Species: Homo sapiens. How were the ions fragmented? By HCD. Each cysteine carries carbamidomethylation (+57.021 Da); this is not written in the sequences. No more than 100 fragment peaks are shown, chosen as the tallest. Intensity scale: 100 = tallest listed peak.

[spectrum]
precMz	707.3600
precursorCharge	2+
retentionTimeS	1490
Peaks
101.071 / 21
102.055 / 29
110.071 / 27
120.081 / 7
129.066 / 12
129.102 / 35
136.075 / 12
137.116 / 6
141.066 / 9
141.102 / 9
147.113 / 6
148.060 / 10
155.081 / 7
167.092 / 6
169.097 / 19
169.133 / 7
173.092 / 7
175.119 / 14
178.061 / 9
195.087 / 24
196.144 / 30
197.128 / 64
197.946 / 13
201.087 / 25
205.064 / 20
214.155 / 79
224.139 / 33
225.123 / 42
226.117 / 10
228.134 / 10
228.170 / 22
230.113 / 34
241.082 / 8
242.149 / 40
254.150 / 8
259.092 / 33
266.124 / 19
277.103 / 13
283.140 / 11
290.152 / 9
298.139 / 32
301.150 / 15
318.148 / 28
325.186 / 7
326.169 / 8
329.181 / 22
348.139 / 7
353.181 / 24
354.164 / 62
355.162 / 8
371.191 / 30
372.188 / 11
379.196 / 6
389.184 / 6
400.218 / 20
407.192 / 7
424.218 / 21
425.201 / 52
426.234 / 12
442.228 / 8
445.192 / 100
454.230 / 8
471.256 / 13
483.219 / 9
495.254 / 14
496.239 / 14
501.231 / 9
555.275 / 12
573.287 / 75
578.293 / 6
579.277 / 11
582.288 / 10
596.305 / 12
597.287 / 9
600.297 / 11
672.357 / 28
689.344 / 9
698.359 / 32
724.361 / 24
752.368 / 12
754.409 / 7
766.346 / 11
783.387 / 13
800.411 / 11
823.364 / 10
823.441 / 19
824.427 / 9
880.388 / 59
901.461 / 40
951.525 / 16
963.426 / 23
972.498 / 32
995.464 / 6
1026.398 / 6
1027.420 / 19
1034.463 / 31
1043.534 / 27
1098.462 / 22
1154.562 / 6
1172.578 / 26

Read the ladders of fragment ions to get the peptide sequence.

The neutral mass is 1412.705 Da for the 2+ precursor at m/z 707.3600.

We read the y series from the C-terminus, starting from water plus a proton (19.018):
y1 148.060: +129.042 = E
y2 277.103: +129.043 = E
y3 348.139: +71.036 = A
y4 445.192: +97.053 = P
y5 573.287: +128.095 = K
y6 672.357: +99.070 = V
y7 800.411: +128.054 = Q
y8 901.461: +101.050 = T
y9 972.498: +71.037 = A
y10 1043.534: +71.036 = A
y11 1172.578: +129.044 = E
Last y ion to whole peptide (MH+): 241.13 = a gap consistent with L/I + Q

In the b series, reading runs from the N-terminus and begins at a proton (1.007):
b2 242.149: +241.142 = a gap consistent with L/I + Q
b3 371.191: +129.042 = E
b4 442.228: +71.037 = A

That gives {241.142}EAATQVKPAEE; these steps do not settle the rest.

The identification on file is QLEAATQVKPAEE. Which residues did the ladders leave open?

QL accounts for the 241.142 gap (calc. 241.143).
Its calculated mass is 1412.715 Da, and the precursor gives 1412.705.

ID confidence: highly likely, 90%
Matched peaks: y1 148.060 | y2 277.103 | y3 348.139 | y4 445.192 | y5 573.287 | y6 672.357 | y7 800.411 | y8 901.461 | y9 972.498 | y10 1043.534 | y11 1172.578 | b2 242.149 | b3 371.191 | b4 442.228 | y2-18 259.092 | y5-18 555.275 | y7-17 783.387 | y11-18 1154.562 | b2-18 224.139 | b2-17 225.123 | b3-18 353.181 | b3-17 354.164 | b4-18 424.218 | b4-17 425.201 | b5-18 495.254 | b5-17 496.239 | b6-18 596.305 | b6-17 597.287 | b7-18 724.361 | b9-18 951.525 | a1 101.071 | a2 214.155 | precursor-18^2 698.359 | int(PA-28) 141.102 | int(AT-18) 155.081 | int(PA) 169.097 | int(AT) 173.092 | int(EA) 201.087 | int(QV) 228.134 | int(VK) 228.170 | int(TQ) 230.113 | int(ATQ-18) 283.140 | int(PAE) 298.139 | int(ATQ) 301.150 | int(TQV) 329.181 | int(AATQ) 372.188 | int(ATQV) 400.218 | int(KPAE) 426.234 | E immonium 102.055